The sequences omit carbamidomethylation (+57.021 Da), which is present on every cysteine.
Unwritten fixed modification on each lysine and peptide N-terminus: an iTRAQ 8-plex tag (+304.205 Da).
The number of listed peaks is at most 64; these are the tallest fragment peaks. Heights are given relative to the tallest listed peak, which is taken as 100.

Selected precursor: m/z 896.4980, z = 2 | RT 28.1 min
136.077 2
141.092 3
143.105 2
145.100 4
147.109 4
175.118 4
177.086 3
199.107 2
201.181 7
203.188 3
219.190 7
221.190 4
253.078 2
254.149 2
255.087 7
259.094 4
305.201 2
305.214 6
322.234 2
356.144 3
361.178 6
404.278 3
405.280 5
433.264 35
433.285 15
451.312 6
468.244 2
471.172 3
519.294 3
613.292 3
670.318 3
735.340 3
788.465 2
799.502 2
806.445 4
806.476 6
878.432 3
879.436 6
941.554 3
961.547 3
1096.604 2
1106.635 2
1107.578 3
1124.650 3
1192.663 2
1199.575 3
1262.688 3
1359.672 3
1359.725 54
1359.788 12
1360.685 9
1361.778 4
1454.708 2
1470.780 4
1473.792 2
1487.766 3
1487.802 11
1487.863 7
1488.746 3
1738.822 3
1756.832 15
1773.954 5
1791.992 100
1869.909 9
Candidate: QPGVLIQVYEGER
How sure: 30%
Other candidates: something unlisted [70%]
Precursor neutral mass: 1790.981 Da
Peak identities: imm Y at 136.08, y1 at 175.12, internal PGV at 254.15, tag ion at 305.21, y3 at 361.18, a1 at 405.28, b1 at 433.26, y6-NH3 at 735.34, b5 at 799.50, y11 at 1262.69, y12 at 1359.73, precursor at 1791.99

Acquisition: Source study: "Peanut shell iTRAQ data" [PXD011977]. Derived from Arachis hypogaea. Conditions of this sample: run type: fraction series; material: shell; extract: high-pH reversed-phase peptide fraction; itraq channels: mixed treatment conditions. The digesting enzyme was trypsin. Acquired on TripleTOF 5600.